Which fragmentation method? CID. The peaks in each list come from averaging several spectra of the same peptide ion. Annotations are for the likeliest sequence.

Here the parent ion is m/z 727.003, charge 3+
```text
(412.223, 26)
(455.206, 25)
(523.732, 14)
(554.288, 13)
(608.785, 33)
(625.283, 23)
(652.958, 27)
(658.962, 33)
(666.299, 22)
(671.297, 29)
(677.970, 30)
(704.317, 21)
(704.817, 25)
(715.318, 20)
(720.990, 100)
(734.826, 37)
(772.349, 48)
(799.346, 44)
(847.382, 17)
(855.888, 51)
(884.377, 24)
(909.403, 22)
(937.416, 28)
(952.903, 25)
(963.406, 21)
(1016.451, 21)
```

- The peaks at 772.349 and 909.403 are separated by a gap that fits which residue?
  Taking the difference yields 137.054, in agreement with histidine (H), residue mass 137.059.

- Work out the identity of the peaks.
  y3 = 412.223; y8(2+) = 455.206; y9(2+) = 523.732; y11(2+) = 608.785; y16(3+) = 625.283; y17(3+) = 658.962; y12(2+) = 666.299; y6 = 671.297; y18(3+) = 677.970; b12(2+) = 704.317; b12(2+) M+1 = 704.817; p-H2O(3+) = 720.990; y13(2+) = 734.826; y7 = 772.349; y14(2+) = 799.346; y15-NH3(2+) = 847.382; y15(2+) = 855.888; b16(2+) = 884.377; y8 = 909.403; y16(2+) = 937.416; b17(2+) = 952.903; b8 = 963.406; y18(2+) = 1016.451

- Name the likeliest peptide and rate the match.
  FGTYLEHDIGHHTSGDHQK
Est. probability: 0.99